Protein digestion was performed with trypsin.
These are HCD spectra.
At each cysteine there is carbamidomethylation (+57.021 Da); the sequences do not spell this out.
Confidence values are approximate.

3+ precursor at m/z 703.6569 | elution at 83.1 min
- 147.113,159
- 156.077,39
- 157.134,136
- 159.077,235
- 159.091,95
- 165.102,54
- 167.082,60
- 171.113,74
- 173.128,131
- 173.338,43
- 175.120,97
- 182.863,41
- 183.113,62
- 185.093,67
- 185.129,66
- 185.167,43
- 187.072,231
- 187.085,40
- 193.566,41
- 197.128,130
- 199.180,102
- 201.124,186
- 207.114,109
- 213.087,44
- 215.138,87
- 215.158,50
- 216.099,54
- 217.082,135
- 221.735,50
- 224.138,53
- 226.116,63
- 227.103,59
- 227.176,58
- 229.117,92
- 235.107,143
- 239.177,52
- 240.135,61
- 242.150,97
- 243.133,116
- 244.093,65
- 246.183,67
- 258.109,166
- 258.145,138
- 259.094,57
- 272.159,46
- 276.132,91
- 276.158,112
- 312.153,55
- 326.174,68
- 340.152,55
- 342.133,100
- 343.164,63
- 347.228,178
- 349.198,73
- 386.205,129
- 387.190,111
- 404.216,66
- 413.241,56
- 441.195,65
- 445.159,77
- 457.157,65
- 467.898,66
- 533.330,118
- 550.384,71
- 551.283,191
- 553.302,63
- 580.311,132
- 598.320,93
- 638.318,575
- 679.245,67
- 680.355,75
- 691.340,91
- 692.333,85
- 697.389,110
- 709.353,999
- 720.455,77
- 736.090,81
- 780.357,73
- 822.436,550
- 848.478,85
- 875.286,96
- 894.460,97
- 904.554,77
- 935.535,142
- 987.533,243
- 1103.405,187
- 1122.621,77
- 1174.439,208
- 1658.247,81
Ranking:
1) GEADEEEDLDALLASFQEK (prob. 99%)
Monoisotopic mass: 2107.9433 Da; Precursor mass error: +2.6 ppm; Matched intensity: 54%; Cleavages seen: 12 of 18
Labelled peaks: {"147.113": "y1", "157.134": "internal AL-28", "159.077": "a2", "185.129": "internal AL", "187.072": "b2", "199.180": "internal LL-28", "201.124": "internal DL-28", "207.114": "internal SF-28", "227.176": "internal LL", "229.117": "internal DL", "235.107": "internal SF", "258.109": "b3", "258.145": "y2-18", "259.094": "internal EE", "272.159": "internal LAS", "276.158": "y2", "386.205": "y3-18", "387.190": "y3-17", "404.216": "y3", "413.241": "internal LDAL", "445.159": "internal EADE", "551.283": "y4", "638.318": "y5", "691.340": "y6-18", "692.333": "y6-17", "709.353": "y6", "822.436": "y7", "875.286": "b8", "1103.405": "b10", "1174.439": "b11"}